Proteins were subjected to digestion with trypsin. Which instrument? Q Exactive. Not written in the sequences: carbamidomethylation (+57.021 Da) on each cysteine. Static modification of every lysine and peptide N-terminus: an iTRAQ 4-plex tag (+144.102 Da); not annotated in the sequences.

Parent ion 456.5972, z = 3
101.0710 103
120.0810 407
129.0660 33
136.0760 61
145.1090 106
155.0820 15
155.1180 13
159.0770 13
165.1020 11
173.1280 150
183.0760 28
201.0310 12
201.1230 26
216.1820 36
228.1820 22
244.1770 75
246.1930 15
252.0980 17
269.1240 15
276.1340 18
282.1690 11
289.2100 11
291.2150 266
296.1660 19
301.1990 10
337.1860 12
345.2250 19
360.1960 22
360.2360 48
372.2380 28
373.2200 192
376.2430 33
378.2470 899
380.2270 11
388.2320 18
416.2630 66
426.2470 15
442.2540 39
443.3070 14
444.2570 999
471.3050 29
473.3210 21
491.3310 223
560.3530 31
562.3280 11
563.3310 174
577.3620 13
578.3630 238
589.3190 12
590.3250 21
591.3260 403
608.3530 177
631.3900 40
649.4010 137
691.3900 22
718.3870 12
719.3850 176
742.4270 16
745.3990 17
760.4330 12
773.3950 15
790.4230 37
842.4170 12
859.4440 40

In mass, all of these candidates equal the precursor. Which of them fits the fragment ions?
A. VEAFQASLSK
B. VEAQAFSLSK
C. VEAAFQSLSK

Answer: A

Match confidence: 99%
What each peak is: immonium Q (101.0710), immonium F (120.0810), tag ion (145.1090), internal-AS (159.0770), internal-SL-CO (173.1280), internal-SL (201.1230), a(1)+ (216.1820), b(1)+ (244.1770), internal-FQ (276.1340), y(1)+ (291.2150), a(2)+ (345.2250), y(2)-H2O+ (360.2360), b(2)+ (373.2200), y(2)+ (378.2470), y(6)-H2O++ (380.2270), a(3)+ (416.2630), b(3)-H2O+ (426.2470), b(3)+ (444.2570), y(3)-H2O+ (473.3210), y(3)+ (491.3310), y(4)-H2O+ (560.3530), a(4)+ (563.3310), y(4)+ (578.3630), b(4)+ (591.3260), y(5)-H2O+ (631.3900), y(5)+ (649.4010), a(5)+ (691.3900), b(5)+ (719.3850), y(6)-NH3+ (760.4330), b(6)-NH3+ (773.3950), b(6)+ (790.4230), b(7)-H2O+ (859.4440)